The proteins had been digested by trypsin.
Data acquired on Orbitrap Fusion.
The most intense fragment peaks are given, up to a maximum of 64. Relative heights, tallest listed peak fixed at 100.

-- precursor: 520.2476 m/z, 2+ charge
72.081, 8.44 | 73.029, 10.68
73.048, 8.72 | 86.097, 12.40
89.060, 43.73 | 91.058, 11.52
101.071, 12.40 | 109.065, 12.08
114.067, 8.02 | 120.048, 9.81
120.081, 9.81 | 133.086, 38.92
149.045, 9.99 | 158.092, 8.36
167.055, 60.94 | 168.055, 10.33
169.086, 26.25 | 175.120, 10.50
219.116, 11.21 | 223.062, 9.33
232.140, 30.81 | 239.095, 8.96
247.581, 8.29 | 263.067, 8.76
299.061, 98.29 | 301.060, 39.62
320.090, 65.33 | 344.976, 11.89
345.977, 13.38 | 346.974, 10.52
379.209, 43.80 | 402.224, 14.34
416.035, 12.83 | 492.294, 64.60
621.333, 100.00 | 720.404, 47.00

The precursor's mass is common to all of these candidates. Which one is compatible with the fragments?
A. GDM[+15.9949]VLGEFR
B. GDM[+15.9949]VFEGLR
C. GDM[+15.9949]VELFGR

Result: C, GDM[+15.9949]VELFGR.

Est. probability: 0.99
Annotated peaks: 72.081 imm. V; 86.097 imm. L/I; 120.081 imm. F; 158.092 y1-NH3; 175.120 y1; 232.140 y2; 320.090 b3; 379.209 y3; 492.294 y4; 621.333 y5; 720.404 y6